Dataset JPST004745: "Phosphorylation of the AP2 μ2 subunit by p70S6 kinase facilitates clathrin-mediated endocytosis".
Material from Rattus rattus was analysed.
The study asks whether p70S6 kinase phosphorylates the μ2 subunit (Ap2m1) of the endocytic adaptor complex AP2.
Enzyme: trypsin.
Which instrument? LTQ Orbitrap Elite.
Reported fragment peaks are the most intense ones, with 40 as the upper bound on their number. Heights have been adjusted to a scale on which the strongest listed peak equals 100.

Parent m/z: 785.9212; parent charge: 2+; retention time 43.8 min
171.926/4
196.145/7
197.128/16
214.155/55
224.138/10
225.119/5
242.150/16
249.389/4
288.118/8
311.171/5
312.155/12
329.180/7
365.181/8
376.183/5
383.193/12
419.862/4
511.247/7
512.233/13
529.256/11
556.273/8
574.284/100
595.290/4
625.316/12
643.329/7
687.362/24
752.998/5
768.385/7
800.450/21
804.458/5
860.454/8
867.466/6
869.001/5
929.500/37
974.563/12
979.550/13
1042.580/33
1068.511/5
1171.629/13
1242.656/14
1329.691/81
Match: QISAEIELLPTNDK 0.99
Mods: none | Chemical formula: C68H115N17O25 | Backbone bonds with an ion: 9 of 13 | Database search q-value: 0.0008 | From protein: AP-2 complex subunit mu (Ap2m1, P84092) | Protein positions: 365-378 | Neutral mass: 1569.828 Da | Termini: one end was not made by the enzyme | Residues whose order the peaks leave open: Q1-I2, P10-T11, N12-K14
What each peak is:
| m/z | ion |
|---|---|
| 376.183 | y3 |
| 574.284 | y5 |
| 687.362 | y6 |
| 800.450 | y7 |
| 929.500 | y8 |
| 1042.580 | y9 |
| 1171.629 | y10 |
| 1242.656 | y11 |
| 1329.691 | y12 |
| 242.150 | b2 |
| 329.180 | b3 |
| 529.256 | b5 |
| 556.273 | y5-H2O |
| 224.138 | b2-H2O |
| 311.171 | b3-H2O |
| 312.155 | b3-NH3 |
| 383.193 | b4-NH3 |
| 511.247 | b5-H2O |
| 512.233 | b5-NH3 |
| 625.316 | b6-NH3 |
| 979.550 | b9-H2O |
| 214.155 | a2 |
| 288.118 | internal-SAE |